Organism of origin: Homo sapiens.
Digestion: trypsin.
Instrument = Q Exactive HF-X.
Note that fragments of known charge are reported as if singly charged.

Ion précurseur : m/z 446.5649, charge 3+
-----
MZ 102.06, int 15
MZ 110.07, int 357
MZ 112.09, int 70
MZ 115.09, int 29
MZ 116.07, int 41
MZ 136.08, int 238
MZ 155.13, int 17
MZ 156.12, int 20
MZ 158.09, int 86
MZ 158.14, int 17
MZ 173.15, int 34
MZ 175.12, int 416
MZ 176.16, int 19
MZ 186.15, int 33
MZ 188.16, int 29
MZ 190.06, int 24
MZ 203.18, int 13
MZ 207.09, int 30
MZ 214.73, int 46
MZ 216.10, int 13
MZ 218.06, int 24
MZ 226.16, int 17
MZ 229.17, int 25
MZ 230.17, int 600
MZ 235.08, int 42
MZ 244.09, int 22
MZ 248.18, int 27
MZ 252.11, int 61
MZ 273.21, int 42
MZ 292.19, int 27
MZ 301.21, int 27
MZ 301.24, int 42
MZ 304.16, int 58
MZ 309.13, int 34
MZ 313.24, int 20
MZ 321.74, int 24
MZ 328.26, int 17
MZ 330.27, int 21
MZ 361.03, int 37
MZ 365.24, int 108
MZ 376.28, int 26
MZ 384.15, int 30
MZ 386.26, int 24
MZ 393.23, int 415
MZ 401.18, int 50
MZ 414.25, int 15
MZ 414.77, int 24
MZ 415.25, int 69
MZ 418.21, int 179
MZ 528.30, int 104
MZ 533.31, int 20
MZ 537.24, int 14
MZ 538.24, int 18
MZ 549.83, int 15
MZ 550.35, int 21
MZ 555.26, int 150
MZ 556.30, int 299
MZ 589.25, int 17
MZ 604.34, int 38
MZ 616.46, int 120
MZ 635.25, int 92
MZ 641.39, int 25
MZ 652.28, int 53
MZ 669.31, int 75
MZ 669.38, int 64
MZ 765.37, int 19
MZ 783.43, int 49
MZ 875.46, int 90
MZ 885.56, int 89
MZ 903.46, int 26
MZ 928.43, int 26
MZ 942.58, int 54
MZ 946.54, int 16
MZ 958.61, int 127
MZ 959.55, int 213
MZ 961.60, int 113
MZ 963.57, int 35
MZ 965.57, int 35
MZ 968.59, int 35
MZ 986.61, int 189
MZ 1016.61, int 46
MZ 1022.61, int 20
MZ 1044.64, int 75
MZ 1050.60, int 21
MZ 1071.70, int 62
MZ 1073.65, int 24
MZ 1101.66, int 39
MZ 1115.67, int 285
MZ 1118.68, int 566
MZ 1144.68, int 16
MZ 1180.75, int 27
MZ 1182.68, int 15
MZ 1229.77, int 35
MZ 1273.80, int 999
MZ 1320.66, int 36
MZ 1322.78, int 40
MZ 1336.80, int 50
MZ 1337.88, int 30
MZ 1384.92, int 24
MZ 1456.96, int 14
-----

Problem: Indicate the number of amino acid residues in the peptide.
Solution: Peptide length = 8 residues.

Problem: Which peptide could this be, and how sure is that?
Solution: [TMT6plex]-YYINHNER (prob. 99%)

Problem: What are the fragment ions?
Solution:
Imm-E: 102.06
Imm-H: 110.07
Imm-R-NH3: 112.09
Imm-Y: 136.08
y(1)-NH3: 158.09
y(1): 175.12
cleaved tag: 230.17
y(2): 304.16
a(1): 365.24
b(1): 393.23
y(3)-NH3: 401.18
y(3): 418.21
a(2): 528.30
y(4)-NH3: 538.24
y(4): 555.26
b(2): 556.30
a(3): 641.39
y(5)-NH3: 652.28
y(5): 669.31
b(3): 669.38
y(6)-NH3: 765.37
b(4): 783.43
b(5)-NH3: 903.46
y(7)-NH3: 928.43